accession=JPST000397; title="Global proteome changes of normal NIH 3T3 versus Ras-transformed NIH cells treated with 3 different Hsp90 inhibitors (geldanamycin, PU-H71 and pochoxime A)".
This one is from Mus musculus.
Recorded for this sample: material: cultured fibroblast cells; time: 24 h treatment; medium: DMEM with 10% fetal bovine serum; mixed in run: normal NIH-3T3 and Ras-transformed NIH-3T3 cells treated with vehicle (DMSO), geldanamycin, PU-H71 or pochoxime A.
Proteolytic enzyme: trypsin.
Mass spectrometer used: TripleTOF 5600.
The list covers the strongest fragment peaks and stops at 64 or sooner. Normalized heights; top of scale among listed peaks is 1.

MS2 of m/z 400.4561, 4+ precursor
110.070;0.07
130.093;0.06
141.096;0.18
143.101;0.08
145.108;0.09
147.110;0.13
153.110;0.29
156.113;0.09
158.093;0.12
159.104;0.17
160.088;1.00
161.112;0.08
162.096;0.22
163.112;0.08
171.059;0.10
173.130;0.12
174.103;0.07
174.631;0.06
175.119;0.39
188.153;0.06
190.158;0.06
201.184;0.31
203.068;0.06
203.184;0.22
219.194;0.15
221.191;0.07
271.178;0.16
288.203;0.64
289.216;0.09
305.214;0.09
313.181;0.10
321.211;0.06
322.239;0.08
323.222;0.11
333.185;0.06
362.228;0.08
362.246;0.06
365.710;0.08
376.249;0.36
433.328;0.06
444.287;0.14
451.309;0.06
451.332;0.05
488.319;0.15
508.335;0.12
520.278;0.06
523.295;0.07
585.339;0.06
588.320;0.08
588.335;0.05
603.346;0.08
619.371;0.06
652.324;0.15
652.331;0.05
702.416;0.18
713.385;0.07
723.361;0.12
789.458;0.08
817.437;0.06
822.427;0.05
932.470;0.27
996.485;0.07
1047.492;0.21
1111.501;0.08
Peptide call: (itraq8)-RM(ox)GESDDSILR
Chance of being right: 99%
Modifications: an iTRAQ 8-plex tag on the N-terminus and oxidation on M2
Cleavages seen: 5 of 10
Observed mass: 1597.795 Da
Marked peaks: 175.119 is y1, 288.203 is y2, 488.319 is y4, 603.346 is y5, 333.185 is b3++, 1111.501 is b7, 158.093 is y1-NH3, 271.178 is y2-NH3, 585.339 is y5-H2O, 932.470 is b6-CH4SO, 305.214 is tag ion